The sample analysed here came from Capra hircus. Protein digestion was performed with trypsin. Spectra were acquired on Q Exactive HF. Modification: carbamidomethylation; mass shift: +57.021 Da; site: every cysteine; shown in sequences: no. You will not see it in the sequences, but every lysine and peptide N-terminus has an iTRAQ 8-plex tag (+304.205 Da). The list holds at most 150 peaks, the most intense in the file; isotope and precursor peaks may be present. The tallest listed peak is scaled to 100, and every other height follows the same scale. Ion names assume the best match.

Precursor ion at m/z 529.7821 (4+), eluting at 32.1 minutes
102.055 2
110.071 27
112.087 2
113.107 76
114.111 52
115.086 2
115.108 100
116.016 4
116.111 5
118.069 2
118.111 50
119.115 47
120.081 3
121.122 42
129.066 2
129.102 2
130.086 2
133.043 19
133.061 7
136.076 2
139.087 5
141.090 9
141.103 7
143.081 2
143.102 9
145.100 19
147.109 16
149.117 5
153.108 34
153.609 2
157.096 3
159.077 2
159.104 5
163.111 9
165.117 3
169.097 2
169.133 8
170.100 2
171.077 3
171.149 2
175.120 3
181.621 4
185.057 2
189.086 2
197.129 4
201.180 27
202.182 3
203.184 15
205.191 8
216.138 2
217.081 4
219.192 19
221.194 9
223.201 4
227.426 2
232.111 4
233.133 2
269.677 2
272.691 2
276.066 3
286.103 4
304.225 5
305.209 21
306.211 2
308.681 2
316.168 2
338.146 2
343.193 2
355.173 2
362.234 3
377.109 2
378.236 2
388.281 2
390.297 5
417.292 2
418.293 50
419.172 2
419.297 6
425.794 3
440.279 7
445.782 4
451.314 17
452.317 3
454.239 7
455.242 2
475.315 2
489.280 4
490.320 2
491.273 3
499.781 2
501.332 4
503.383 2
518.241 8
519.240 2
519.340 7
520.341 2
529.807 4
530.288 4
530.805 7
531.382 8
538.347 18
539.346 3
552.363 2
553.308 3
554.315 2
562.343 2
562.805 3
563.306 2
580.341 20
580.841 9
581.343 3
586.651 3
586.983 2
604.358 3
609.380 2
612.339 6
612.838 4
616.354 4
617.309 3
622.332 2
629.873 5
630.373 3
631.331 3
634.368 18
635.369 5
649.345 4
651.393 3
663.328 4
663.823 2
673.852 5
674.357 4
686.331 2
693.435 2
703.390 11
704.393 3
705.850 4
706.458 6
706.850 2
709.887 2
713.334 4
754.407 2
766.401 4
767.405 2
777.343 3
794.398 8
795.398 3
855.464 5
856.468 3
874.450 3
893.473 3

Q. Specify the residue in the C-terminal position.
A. Lysine (K).

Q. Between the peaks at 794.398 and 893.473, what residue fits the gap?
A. Delta = 99.075; match: valine (V) (residue mass 99.068).

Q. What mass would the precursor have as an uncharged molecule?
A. Subtract 1.00728 from the m/z and multiply the result by 4: 2115.099 Da.

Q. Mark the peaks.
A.
112.087 imm R-NH3
113.107 reporter ion
114.111 reporter ion
115.108 reporter ion
116.111 reporter ion
118.111 reporter ion
119.115 reporter ion
121.122 reporter ion
133.043 imm C(cam)
269.677 y_2(2+)
305.209 cleaved tag
306.211 cleaved tag isotope
377.109 int TDC
390.297 a_1
418.293 b_1
419.297 b_1 isotope
451.314 y_1
452.317 y_1 isotope
489.280 y_6(2+)
501.332 b_2-H2O
519.340 b_2
520.341 b_2 isotope
530.805 y_7-CH4SO(2+)
538.347 y_2
539.346 y_2 isotope
562.805 y_7(2+)
563.306 y_7(2+) isotope
580.341 y_8-CH4SO(2+)
580.841 y_8-CH4SO(2+) isotope
581.343 y_8-CH4SO(2+) 2nd isotope
609.380 y_3
612.339 y_8(2+)
612.838 y_8(2+) isotope
616.354 b_3-H2O
634.368 b_3
635.369 b_3 isotope
705.850 b_9(2+)
766.401 a_4
767.405 a_4 isotope
794.398 b_4
795.398 b_4 isotope
893.473 b_5

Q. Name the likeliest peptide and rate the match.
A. LTDCVVM(ox)RDPASK - probable